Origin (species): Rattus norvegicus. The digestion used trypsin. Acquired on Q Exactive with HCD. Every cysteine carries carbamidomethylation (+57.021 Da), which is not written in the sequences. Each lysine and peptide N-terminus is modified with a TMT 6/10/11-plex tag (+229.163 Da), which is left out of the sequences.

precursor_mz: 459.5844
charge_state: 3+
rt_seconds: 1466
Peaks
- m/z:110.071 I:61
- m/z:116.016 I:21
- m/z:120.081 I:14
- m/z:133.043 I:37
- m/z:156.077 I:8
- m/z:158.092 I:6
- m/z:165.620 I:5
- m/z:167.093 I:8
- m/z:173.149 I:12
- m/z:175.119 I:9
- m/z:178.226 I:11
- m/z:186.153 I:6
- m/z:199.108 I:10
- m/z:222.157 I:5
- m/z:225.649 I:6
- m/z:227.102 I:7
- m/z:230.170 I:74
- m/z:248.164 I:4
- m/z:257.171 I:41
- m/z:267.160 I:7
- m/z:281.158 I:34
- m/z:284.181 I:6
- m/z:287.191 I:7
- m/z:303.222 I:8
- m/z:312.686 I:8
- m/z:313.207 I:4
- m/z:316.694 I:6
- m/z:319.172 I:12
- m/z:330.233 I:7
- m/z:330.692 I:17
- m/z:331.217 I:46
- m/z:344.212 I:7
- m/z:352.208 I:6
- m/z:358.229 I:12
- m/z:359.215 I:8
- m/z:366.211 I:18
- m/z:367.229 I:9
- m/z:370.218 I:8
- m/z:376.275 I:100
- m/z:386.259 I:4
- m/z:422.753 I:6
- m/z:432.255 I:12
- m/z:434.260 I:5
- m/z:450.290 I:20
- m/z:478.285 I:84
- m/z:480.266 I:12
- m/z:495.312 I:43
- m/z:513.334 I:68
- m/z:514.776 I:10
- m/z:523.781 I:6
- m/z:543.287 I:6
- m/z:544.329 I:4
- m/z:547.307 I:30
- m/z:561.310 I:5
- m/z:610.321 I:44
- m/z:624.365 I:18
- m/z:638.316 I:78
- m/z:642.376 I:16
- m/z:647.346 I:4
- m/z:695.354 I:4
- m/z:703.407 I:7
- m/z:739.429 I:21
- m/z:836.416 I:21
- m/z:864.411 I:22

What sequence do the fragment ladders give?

With m/z 459.5844 and charge 3+, the precursor has a neutral mass of 1375.731 Da.

y ladder (C-terminus first), start = water + proton (19.018):
y1 376.275: +357.257 = K(+229.16)
y2 513.334: +137.059 = H
y3 642.376: +129.042 = E
y4 739.429: +97.053 = P
From the final y ion to the full peptide (MH+): 637.31 = a gap of unknown composition

In the b series, reading runs from the N-terminus and begins at a proton (1.007):
b1 331.217: +330.210 = T with the terminal +229.16
b2 478.285: +147.068 = F
b3 638.316: +160.031 = C(+57.02)
b5 864.411: +226.095 = a gap (could be E + P, in either order)
Last b ion to MH+ minus water: 494.32 = a gap (could be H + K(+229.16), in either order)

The matched sequence, TFCPEHK, has a theoretical mass of 1375.732 Da.

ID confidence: 99%
Assignments: 376.28 y1, 513.33 y2, 257.17 y2++, 642.38 y3, 739.43 y4, 370.22 y4++, 331.22 b1, 478.29 b2, 638.32 b3, 864.41 b5, 624.37 y3-H2O, 312.69 y3-H2O++, 303.22 a1, 450.29 a2, 610.32 a3, 836.42 a5, 199.11 internal PE-CO, 227.10 internal PE, 110.07 immonium H, 120.08 immonium F, 133.04 immonium C(cam), 230.17 cleaved tag